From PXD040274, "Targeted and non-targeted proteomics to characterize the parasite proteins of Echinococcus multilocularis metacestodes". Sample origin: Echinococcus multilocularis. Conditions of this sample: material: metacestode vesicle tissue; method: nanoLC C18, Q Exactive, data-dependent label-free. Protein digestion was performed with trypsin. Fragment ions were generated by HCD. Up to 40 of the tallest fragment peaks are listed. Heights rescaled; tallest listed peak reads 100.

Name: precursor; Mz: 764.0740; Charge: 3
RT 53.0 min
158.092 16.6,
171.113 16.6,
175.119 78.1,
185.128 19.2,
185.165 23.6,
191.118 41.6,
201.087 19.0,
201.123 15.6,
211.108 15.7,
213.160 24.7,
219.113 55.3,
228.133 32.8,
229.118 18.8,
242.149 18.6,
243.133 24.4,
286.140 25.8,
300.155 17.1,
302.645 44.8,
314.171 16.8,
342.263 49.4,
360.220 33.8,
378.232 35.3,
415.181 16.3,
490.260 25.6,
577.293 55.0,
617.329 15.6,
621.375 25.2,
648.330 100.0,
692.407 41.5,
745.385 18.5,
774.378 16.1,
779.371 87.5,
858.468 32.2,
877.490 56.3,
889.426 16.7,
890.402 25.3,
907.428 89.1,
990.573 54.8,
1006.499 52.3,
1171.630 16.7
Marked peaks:
y(1)	175.12
y(4)	490.26
y(5)	577.29
y(6)	648.33
y(7)	779.37
y(8)	907.43
y(9)	1006.50
b(2)	219.11
b(6)	617.33
b(7)	745.39
b(8)	858.47
b(11)	1171.63
y(1)-NH3	158.09
y(8)-H2O	889.43
y(8)-NH3	890.40
a(2)	191.12
LA internal	185.13
IV-CO internal	185.17
AE internal	201.09
VE-CO internal	201.12
VE-H2O internal	211.11
IV internal	213.16
VQ internal	228.13
VE internal	229.12
QI internal	242.15
LE internal	243.13
EGV internal	286.14
LEG internal	300.16
LAE internal	314.17
Candidate sequences:
1. AFLEGVQILAEIVQMASSVER	99%
Modified residues: none
Calculated mass: 2289.2039 Da
Precursor error: -1.6 ppm
Intensity explained: 72%
Backbone bonds with an ion: 12 of 20
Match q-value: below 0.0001
Protein: N-acyl-aliphatic-L-amino acid amidohydrolase (A0A068YAC3)
Location: 414-434
Taxon: Echinococcus multilocularis